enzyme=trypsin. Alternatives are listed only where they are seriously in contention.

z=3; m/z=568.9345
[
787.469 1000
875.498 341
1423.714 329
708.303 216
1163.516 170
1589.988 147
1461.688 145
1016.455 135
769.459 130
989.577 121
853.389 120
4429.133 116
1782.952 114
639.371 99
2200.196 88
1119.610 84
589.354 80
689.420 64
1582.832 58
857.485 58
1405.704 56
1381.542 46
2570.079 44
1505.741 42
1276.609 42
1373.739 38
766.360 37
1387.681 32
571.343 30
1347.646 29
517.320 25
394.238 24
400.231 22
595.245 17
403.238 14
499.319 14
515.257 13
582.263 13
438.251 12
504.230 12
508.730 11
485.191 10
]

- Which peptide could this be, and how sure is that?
  GWNALFYSNHDQPR
Confidence: confident, 99%

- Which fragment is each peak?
    1163.52 y9
  1461.69 y12
  1016.46 y8
  853.39 y7
  1276.61 y10
  766.36 y6
  1347.65 y11
  400.23 y3
  515.26 y4
  582.26 y9^2
  508.73 y8^2

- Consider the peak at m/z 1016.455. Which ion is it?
  m/z 1016.455 corresponds to y8, i.e. the last 8 residues (YSNHDQPR), charge 1+.